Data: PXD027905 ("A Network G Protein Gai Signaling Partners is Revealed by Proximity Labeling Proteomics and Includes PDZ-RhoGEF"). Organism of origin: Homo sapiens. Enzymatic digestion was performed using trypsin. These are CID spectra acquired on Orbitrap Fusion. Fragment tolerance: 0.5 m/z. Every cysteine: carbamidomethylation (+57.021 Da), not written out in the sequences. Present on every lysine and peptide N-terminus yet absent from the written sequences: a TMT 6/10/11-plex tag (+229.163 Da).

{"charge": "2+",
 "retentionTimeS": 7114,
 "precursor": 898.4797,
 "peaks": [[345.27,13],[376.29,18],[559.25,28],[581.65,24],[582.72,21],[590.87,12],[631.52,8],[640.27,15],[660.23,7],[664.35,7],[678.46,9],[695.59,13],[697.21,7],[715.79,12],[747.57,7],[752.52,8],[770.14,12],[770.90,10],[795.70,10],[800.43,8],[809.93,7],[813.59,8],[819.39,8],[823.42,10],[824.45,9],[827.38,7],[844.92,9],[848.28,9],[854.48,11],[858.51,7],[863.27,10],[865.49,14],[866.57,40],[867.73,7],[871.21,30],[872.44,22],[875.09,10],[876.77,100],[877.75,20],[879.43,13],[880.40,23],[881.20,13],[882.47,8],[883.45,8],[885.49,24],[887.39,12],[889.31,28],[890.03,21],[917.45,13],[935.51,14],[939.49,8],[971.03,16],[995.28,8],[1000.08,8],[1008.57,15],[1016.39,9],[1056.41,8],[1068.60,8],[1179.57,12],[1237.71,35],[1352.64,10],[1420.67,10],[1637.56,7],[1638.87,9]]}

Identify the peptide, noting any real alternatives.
{"DVDTQEFNLEK": "99%"}

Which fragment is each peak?
b1 345.27 | y1 376.29 | b3 559.25 | b4 660.23 | y5 879.43 | b6 917.45 | y6 1008.57 | y8 1237.71 | y9 1352.64 | b10 1420.67

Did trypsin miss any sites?
Zero.

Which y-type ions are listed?
y1, y5, y6, y8 and y9.